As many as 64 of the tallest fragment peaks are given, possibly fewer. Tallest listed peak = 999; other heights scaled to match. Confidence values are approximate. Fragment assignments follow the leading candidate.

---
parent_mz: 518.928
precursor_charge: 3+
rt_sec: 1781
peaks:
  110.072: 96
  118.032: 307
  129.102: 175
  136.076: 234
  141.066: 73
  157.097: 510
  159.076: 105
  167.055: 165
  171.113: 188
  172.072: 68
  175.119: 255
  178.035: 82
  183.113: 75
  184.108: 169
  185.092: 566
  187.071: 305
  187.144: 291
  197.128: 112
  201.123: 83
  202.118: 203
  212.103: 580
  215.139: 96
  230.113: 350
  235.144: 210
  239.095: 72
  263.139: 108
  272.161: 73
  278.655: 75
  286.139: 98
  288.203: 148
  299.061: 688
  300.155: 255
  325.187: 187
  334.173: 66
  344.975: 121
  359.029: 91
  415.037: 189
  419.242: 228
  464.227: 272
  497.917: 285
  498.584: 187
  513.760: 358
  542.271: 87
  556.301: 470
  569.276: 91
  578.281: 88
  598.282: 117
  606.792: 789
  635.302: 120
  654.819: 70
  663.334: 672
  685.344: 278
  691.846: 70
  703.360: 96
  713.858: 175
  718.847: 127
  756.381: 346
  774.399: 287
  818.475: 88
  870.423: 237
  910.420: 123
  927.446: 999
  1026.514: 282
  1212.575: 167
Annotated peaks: 927.446 y8, 606.792 y11^2+, 663.334 y12^2+, 212.103 b2-18, 157.097 VG internal, 556.301 y4, 513.760 y9^2+, 230.113 b2, 756.381 y6, 187.071 GE internal, 187.144 TL-28 internal, 1026.514 y9, 685.344 b7, 464.227 y8^2+, 175.119 y1, 300.155 LGE internal, 870.423 b9, 419.242 y3, 202.118 a2, 171.113 LG internal, 325.187 b3-18, 129.102 VG-28 internal, 713.858 y13^2+, 1212.575 y11, 288.203 y2, 910.420 y8-17, 598.282 y11-17^2+, 197.128 TL-18 internal, 159.076 GE-28 internal, 286.139 GEV internal, 215.139 TL internal, 110.072 H immonium, 569.276 y10-18^2+, 578.281 y10^2+, 278.655 y4^2+, 272.161 TLG internal, 654.819 y12-17^2+, 172.072 GN internal, 334.173 y5-18^2+
Candidate: [+57.0215]-ATLGEVGNAEHMLR, probability 0.80

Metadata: The sample: method: data-dependent acquisition. The digest was prepared with trypsin. Fragmentation type: HCD.